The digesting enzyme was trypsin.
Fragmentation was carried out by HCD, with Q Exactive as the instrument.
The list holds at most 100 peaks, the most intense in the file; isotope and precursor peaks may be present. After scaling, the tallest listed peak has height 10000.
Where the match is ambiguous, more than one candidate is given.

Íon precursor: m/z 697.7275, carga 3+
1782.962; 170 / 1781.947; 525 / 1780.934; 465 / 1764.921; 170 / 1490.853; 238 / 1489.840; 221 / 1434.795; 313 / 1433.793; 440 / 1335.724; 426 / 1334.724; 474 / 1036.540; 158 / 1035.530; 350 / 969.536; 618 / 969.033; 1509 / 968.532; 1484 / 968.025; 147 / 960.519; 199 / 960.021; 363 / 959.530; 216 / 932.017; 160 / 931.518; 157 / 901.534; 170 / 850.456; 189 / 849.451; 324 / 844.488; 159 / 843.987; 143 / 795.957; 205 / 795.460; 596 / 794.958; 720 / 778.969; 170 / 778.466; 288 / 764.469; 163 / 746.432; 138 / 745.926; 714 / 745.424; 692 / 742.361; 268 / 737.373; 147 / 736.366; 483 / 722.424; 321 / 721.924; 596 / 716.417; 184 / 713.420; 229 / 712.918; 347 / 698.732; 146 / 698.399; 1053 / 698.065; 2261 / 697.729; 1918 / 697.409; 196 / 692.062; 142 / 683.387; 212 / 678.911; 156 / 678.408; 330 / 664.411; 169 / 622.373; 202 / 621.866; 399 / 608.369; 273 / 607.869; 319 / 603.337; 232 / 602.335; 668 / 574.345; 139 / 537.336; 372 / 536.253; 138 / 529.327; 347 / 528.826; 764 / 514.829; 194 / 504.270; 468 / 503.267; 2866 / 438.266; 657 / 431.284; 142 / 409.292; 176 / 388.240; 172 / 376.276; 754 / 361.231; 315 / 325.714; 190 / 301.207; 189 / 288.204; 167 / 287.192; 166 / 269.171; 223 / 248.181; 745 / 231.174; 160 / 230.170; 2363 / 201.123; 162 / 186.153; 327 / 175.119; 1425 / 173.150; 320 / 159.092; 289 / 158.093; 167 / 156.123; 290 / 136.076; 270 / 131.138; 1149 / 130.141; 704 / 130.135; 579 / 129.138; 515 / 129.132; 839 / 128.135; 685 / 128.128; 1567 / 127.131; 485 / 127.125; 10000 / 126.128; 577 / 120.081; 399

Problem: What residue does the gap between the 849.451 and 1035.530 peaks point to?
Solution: The match is tryptophan (W): gap 186.079, residue mass 186.079.

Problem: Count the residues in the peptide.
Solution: 14 residues in total.

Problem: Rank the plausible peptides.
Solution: [TMT6plex]-GTDVPK[TMT6plex]WISIMTER, probability 0.99

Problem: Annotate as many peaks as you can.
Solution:
reporter	126.128
reporter	127.125
reporter	127.131
reporter	128.128
reporter	128.135
reporter	129.132
reporter	129.138
reporter	130.135
reporter	130.141
reporter	131.138
y1-NH3	158.093
imm. W	159.092
y1	175.119
int(IS)	201.123
intact tag	230.170
intact tag isotope	231.174
b1	287.192
b2	388.240
b3	503.267
b3 isotope	504.270
b6^2	528.826
b6^2 isotope	529.327
y4	536.253
b4	602.335
b4 isotope	603.337
b7^2	621.866
b7^2 isotope	622.373
b8^2	678.408
b8^2 isotope	678.911
parent^3	697.729
parent^3 isotope	698.065
parent^3 2nd isotope	698.399
parent^3 3rd isotope	698.732
b9-H2O^2	712.918
b9-H2O^2 isotope	713.420
b9^2	721.924
b9^2 isotope	722.424
y6	736.366
y6 isotope	737.373
y10^2	745.424
y10^2 isotope	745.926
y10^2 2nd isotope	746.432
b10^2	778.466
b10^2 isotope	778.969
y11^2	794.958
y11^2 isotope	795.460
y11^2 2nd isotope	795.957
b11^2	843.987
b11^2 isotope	844.488
y7	849.451
y7 isotope	850.456
y8	1035.530
y8 isotope	1036.540
y10	1489.840
y10 isotope	1490.853

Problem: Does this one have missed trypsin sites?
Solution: Cleavage was missed after K6, for a total of 1.

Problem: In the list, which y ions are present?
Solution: y1, y4, y6, y7, y8, y10 and y11.